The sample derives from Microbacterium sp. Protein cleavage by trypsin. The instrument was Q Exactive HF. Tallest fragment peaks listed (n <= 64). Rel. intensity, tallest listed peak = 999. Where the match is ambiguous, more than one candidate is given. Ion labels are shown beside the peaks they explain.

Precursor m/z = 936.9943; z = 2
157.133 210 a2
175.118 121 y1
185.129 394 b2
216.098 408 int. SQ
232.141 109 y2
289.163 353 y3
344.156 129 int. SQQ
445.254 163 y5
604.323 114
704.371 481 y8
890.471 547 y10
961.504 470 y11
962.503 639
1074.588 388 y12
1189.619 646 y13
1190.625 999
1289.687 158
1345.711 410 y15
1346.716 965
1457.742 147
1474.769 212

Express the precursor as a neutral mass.
From (m/z − 1.00728) × 2 we get 1871.974 Da.

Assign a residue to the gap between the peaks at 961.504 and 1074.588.
The observed gap, 113.084, agrees with the residue mass of leucine or isoleucine (L/I), 113.084.

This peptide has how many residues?
The peptide is 20 residues long.

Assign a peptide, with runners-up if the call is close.
1) LASQQGVDLASVTGTGVGGR, probability 99%

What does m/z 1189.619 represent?
The ion y13 gives the peak at m/z 1189.619; it corresponds to the last 13 residues (DLASVTGTGVGGR), charge 1+.

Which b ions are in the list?
b2.

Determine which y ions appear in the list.
y1, y2, y3, y5, y8, y10, y11, y12, y13 and y15.

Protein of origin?
Dihydrolipoamide acetyltransferase component of pyruvate dehydrogenase complex (MLI01_19820, A0A4Y4BAF7, Microbacterium maritypicum), residues 301 to 320 (shared; other genes: 1).